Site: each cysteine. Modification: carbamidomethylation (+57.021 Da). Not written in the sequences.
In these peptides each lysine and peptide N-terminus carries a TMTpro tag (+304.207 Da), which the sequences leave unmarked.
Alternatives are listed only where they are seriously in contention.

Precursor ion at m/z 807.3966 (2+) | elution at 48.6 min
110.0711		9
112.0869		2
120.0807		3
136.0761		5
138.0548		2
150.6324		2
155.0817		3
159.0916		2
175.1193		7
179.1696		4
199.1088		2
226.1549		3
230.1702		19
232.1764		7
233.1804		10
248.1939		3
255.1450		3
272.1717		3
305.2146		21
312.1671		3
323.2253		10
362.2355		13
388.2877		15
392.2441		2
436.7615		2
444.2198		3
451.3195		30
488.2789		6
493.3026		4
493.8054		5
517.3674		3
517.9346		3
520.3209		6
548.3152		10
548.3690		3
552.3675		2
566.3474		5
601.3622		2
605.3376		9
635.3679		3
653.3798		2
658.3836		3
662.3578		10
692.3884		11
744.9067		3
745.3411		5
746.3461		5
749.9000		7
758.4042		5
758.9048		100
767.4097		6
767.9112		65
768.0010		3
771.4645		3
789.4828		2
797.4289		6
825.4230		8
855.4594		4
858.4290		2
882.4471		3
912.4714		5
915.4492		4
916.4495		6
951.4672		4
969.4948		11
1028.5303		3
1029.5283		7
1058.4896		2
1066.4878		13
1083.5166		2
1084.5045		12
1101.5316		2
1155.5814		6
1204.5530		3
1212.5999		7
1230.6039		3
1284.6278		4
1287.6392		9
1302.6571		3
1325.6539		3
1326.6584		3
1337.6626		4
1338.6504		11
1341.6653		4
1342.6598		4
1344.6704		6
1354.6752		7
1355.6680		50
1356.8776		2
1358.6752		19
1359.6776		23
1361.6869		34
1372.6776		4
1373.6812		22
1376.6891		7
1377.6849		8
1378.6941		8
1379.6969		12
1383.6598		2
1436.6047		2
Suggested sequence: GGS(+79.97)LGLGGGGGMGPR
Match confidence: probable
Other contenders: none found
Mods: phosphorylation on S3
Molecular formula: C57[13C]7H110N19[15N]2O23PS
Calculated mass: 1612.7717 Da
Backbone bonds with an ion: 7 of 14
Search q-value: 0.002
Organism: Homo sapiens
Measured neutral mass: 1612.779 Da
Assigned peaks:
- tag ion, 305.2146
- b1, 362.2355
- y1, 175.1193
- b3-H3PO4, 488.2789
- precursor-H3PO4++, 758.4042
- y9, 745.3411
- y11, 915.4492
- y3-NH3, 312.1671
- y12, 1028.5303
- y2-NH3, 255.1450
- b6-H3PO4, 771.4645
- y2, 272.1717
- b5-H3PO4, 658.3836
- b4-H3PO4, 601.3622
- Imm-R-NH3, 112.0869
- y10, 858.4290

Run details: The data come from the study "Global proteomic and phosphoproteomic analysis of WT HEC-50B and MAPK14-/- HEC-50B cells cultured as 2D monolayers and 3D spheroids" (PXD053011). The sample is from Homo sapiens. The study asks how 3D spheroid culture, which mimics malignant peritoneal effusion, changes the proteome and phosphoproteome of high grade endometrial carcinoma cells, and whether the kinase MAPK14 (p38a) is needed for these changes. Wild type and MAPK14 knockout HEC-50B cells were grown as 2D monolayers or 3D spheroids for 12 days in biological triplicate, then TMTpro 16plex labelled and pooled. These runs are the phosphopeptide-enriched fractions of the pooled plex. Conditions of this sample: strain: HEC-50B; material: cells; time: 12 days culture; extract: phosphopeptides (Fe-NTA enrichment); mixed conditions: wild type and MAPK14 knockout, 2D monolayer and 3D spheroid; fraction: 2. Proteolysis: trypsin. Fragment spectra were generated by HCD and measured on Orbitrap Exploris 480.